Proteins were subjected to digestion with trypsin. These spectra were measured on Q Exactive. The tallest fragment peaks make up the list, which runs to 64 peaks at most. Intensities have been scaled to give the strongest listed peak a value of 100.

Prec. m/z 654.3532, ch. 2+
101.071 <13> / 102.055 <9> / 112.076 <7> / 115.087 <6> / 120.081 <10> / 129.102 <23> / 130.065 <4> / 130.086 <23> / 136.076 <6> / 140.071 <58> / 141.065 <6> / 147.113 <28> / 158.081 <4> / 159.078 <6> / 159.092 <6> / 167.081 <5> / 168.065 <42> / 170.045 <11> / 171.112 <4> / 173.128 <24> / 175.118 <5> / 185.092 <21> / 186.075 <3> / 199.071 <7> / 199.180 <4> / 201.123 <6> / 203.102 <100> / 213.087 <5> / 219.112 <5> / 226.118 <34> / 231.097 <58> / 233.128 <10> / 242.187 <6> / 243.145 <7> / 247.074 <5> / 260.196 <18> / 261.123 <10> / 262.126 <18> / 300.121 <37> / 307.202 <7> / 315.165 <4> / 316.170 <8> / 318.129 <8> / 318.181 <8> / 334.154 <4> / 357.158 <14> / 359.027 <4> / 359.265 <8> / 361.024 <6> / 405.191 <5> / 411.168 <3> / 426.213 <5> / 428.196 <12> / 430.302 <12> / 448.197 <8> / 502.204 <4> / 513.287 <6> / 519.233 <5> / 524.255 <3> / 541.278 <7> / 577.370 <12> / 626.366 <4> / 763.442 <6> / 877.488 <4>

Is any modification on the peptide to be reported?
Negative.

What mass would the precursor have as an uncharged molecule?
1306.692 Da, calculated as (m/z − 1.00728) × 2.

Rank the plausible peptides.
{"TESLNWFAVLK": "secure, 99%"}

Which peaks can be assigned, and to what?
imm E 102.055, imm F 120.081, y1-H2O 129.102, y1-NH3 130.086, y1 147.113, imm W 159.092, internal AV 171.112, internal SL-CO 173.128, internal SL 201.123, a2 203.102, b2-H2O 213.087, internal FA 219.112, b2 231.097, y2-H2O 242.187, y2 260.196, b3-H2O 300.121, internal SLN 315.165, b3 318.129, internal FAV 318.181, internal WF 334.154, y3 359.265, internal WFA 405.191, y4 430.302, internal NWF 448.197, internal NWFA 519.233, y5 577.370, y6 763.442, y7 877.488

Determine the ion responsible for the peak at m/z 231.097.
The ion b2 accounts for m/z 231.097: the first 2 residues (TE), charge 1+.

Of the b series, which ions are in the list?
b2 and b3.

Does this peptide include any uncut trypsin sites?
Missed sites: 0.

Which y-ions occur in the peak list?
y1, y2, y3, y4, y5, y6 and y7.